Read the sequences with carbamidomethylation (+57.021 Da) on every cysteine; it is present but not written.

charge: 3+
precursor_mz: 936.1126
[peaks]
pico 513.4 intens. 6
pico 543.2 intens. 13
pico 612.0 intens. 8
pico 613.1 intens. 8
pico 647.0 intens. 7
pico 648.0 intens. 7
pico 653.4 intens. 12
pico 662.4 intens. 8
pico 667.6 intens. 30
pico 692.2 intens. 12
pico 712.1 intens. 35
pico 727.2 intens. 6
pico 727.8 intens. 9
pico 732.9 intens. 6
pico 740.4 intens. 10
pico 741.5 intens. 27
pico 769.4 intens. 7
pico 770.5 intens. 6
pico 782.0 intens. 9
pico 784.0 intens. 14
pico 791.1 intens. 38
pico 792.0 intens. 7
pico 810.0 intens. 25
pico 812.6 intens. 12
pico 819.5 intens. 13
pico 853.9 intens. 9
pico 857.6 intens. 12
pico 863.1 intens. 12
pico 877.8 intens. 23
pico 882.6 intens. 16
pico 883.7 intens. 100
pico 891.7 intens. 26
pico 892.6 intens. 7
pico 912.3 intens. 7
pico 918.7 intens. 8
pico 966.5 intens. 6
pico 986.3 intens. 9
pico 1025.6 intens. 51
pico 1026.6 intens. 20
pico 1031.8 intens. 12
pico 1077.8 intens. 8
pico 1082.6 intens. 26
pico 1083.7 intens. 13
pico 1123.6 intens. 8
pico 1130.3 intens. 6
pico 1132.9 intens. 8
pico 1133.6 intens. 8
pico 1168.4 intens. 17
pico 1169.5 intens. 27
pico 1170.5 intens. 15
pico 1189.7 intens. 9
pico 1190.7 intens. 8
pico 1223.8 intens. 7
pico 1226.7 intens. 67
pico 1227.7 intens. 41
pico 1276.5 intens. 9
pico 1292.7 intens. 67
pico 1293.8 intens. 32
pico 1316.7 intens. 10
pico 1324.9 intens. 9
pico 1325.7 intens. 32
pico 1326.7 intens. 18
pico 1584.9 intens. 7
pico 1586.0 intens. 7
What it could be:
* ASPSEASDKLHVCVVGSGPAGFYTVDR, probability 99%
Chemical formula: C121H188N34O41S; Precursor mass error: -8.3 ppm; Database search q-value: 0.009; Source protein: NADPH:adrenodoxin oxidoreductase, mitochondrial (CHLRE_13g562550v5, A0A2K3CZ17); Position in protein: 40-66; Organism: Chlamydomonas reinhardtii; Measured neutral mass: 2805.316 Da; Peptide ends: one end was not made by the enzyme
Ion assignments: y_9++ at 513.4 | b_6 at 543.2 | b_12++ at 612.0 | y_5 at 653.4 | b_13++ at 692.2 | b_8-H2O at 727.2 | b_14++ at 741.5 | b_15-H2O++ at 782.0 | y_15-H2O++ at 784.0 | b_15++ at 791.1 | b_16++ at 819.5 | y_7 at 857.6 | b_17++ at 863.1 | b_18-H2O++ at 882.6 | y_25+++ at 883.7 | b_18++ at 891.7 | b_20-H2O++ at 966.5 | y_9 at 1025.6 | y_9 iso1 at 1026.6 | y_19++ at 1031.8 | b_22++ at 1077.8 | y_10 at 1082.6 | y_10 iso1 at 1083.7 | b_11 at 1123.6 | y_21++ at 1132.9 | y_22++ at 1168.4 | y_11 at 1169.5 | y_11 iso1 at 1170.5 | y_23-H2O++ at 1223.8 | y_12 at 1226.7 | y_12 iso1 at 1227.7 | y_24++ at 1276.5 | b_26++ at 1316.7 | y_25++ at 1324.9 | y_13 at 1325.7 | y_13 iso1 at 1326.7 | y_15 at 1584.9 | y_15 iso1 at 1586.0

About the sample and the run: The sample is from Chlamydomonas reinhardtii. Protease: trypsin. Fragment masses are of low resolution, good to about 0.5 m/z.